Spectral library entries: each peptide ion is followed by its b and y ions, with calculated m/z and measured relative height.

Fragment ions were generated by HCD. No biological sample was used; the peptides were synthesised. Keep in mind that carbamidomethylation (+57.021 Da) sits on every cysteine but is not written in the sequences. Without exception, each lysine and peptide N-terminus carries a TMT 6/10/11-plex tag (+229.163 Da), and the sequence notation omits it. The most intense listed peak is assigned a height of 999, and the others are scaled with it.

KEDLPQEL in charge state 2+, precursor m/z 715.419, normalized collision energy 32
<pre>
585.350 999 b6²⁺
649.871 870 b7²⁺
831.498 838 b3
472.794 741 b4²⁺
486.256 483 y4
521.321 483 b5²⁺
944.582 354 b4
599.340 161 y5
587.428 97 b1
132.102 64 y1
389.203 32 y3
1169.693 32 b6
</pre>

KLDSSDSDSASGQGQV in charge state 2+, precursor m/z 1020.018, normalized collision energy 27
<pre>
961.479 999 b15²⁺
868.939 879 b13²⁺
897.450 380 b14²⁺
815.539 350 b3
653.848 290 b8²⁺
1104.630 210 b6
776.399 200 b11²⁺
1306.689 200 b8
733.348 170 y8
575.278 160 y6
732.883 130 b10²⁺
804.909 110 b12²⁺
935.406 110 y10
1464.758 110 b10
488.246 90 y5
1224.497 90 y13
1551.790 70 b11
303.166 60 y3
587.428 60 b1
246.145 50 y2
431.225 50 y4
697.364 50 b9²⁺
1393.721 50 b9
646.315 40 y7
700.512 30 b2
1191.662 30 b7
1608.812 30 b12
902.571 20 b4
989.603 20 b5
1736.870 10 b13
</pre>

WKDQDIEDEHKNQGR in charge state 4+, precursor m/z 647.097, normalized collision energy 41
<pre>
444.771 999 b3²⁺
566.314 999 b5²⁺
175.119 639 y1
549.304 609 y7²⁺
744.890 559 b8²⁺
727.881 420 y10²⁺
484.783 300 y6²⁺
416.250 260 b1
809.412 260 b9²⁺
474.242 230 y4
804.423 200 b14³⁺
687.377 160 b7²⁺
606.818 140 y8²⁺
622.856 140 b6²⁺
508.800 130 b4²⁺
849.424 130 y12²⁺
387.257 120 b2²⁺
232.140 110 y2
831.500 100 y5
360.199 90 y3
671.339 80 y9²⁺
1097.601 80 y7
906.937 70 y13²⁺
1341.671 70 y9
968.559 60 y6
1131.620 60 b5
742.730 50 b12³⁺
785.395 50 y11²⁺
1212.628 50 y8
</pre>

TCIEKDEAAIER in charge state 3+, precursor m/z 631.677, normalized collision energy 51
<pre>
175.119 999 y1
491.249 450 b2
603.334 350 b6²⁺
688.362 270 y6
331.218 240 b1
559.320 220 y5
733.375 170 b4
604.333 160 b3
667.855 150 b7²⁺
304.162 120 y2
488.283 80 y4
703.374 60 b8²⁺
803.389 60 y7
417.246 50 y3
545.820 30 b5²⁺
</pre>

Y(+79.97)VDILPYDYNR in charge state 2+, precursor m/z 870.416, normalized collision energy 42
<pre>
687.295 999 b3
452.225 709 y3
175.119 460 y1
473.200 320 b1
800.379 310 b4
827.368 230 y6
913.463 180 b5
1053.536 170 y8
289.162 80 y2
572.268 80 b2
567.252 70 y4
940.452 60 y7
1168.563 30 y9
730.315 20 y5
1267.632 20 y10
1288.606 10 b8
</pre>

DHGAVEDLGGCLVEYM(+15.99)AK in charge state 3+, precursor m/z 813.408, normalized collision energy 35
<pre>
477.230 999 b7²⁺
376.276 360 y1
953.453 330 b7
447.313 320 y2
610.315 250 b4
305.661 220 b4²⁺
562.283 190 b9²⁺
709.383 170 b5
355.195 160 b5²⁺
419.716 150 b6²⁺
886.454 150 y5
533.772 140 b8²⁺
590.793 140 b10²⁺
670.809 130 b11²⁺
1180.580 130 b10
757.412 120 y4
838.426 120 b6
594.348 110 y3
270.142 100 b3²⁺
539.278 100 b3
1066.537 90 b8
345.197 80 b1
482.256 80 b2
985.523 80 y6
1123.558 60 b9
241.632 20 b2²⁺
379.209 20 y4²⁺
727.351 20 b12²⁺
1098.607 20 y7
1453.694 20 b12
297.678 10 y3²⁺
</pre>

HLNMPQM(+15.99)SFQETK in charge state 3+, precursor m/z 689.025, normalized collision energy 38
<pre>
725.397 999 b4
594.356 839 b3
477.323 639 y2
297.682 589 b3²⁺
606.366 589 y3
376.276 509 y1
734.425 460 y4
367.229 330 b1
475.758 300 b6²⁺
363.202 270 b4²⁺
480.313 210 b2
881.493 190 y5
950.508 190 b6
968.525 190 y6
411.728 160 b5²⁺
549.275 120 b7²⁺
822.449 40 b5
239.165 20 y2²⁺
592.791 20 b8²⁺
1097.543 20 b7
</pre>

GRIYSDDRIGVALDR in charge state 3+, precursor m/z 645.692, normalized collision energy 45
<pre>
175.119 999 y1
630.357 230 y6
450.275 130 y8²⁺
743.441 130 y7
507.788 120 y9²⁺
518.767 90 b7²⁺
921.499 80 b6
474.267 70 y4
443.293 60 b2
461.253 60 b6²⁺
222.150 40 b2²⁺
287.192 40 b1
573.336 40 y5
290.146 30 y2
403.230 30 y3
1036.526 20 b7
</pre>

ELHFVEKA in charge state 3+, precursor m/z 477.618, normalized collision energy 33
<pre>
305.182 999 b3²⁺
609.356 739 b3
576.355 719 y3
472.297 649 b2
675.424 529 y4
378.716 430 b4²⁺
447.313 340 y2
822.492 180 y5
359.213 150 b1
428.250 110 b5²⁺
492.771 110 b6²⁺
756.424 60 b4
480.279 30 y6²⁺
411.750 20 y5²⁺
</pre>

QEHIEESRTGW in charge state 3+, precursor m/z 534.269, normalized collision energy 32
<pre>
864.385 999 y7
624.330 769 b3
312.669 579 b3²⁺
487.271 450 b2
735.342 360 y6
977.469 300 y8
606.299 200 y5
433.732 120 b5²⁺
369.211 100 b4²⁺
358.229 60 b1
498.253 50 b6²⁺
205.097 40 y1
698.855 40 b10²⁺
519.267 30 y4
557.767 30 y9²⁺
262.119 20 y2
489.238 20 y8²⁺
541.769 10 b7²⁺
619.820 10 b8²⁺
</pre>

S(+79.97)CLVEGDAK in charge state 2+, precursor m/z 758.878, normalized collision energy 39
<pre>
447.313 999 y2
376.276 330 y1
619.361 300 y4
748.404 260 y5
562.340 170 y3
397.169 160 b1
847.472 150 y6
670.283 50 b3
960.556 50 y7
769.352 40 b4
1120.587 40 y8
557.199 20 b2
1070.443 20 b7
898.394 10 b5
</pre>